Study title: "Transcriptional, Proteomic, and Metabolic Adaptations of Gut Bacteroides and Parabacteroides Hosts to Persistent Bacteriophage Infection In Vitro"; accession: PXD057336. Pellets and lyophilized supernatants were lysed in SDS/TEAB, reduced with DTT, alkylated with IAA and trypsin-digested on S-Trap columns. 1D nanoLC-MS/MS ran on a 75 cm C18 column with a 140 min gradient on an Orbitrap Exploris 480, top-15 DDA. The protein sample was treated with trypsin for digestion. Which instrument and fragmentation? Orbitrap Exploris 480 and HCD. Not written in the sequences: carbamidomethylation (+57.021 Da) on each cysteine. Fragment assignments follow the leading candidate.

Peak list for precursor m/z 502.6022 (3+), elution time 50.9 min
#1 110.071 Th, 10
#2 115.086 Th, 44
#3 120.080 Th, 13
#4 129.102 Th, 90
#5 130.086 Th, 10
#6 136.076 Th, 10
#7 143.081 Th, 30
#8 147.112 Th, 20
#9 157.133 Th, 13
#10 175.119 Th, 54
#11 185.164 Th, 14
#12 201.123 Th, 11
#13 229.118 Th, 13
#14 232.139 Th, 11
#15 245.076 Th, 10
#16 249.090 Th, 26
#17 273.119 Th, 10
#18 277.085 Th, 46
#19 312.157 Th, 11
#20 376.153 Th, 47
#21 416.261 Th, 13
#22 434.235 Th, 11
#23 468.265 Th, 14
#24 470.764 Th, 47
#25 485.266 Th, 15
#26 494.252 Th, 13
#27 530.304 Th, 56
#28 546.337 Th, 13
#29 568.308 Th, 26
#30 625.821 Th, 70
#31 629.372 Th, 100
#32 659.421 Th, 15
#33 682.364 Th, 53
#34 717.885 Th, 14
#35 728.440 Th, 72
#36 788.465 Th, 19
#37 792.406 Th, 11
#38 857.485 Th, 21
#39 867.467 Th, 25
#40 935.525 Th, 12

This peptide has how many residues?
The peptide is 13 residues long.

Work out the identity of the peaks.
y1 175.119, y4 546.337, y5 659.421, y6 788.465, y7 935.525, y7(2+) 468.265, y9(2+) 568.308, y10(2+) 625.821, y11(2+) 682.364, y12(2+) 717.885, b2 143.081, y2-NH3 273.119, a2 115.086, imm F 120.080

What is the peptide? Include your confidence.
AALDEAFEIKKDR
Match confidence: almost certain
Alternative assignments: n/a
Likely also present: M(ox)EVVNALGR, charge 2, m/z 502.76; its peaks: y2 232.139, b2 277.085, b3 376.153, y4 416.261, y5 530.304, y6 629.372, y7 728.440, y8 857.485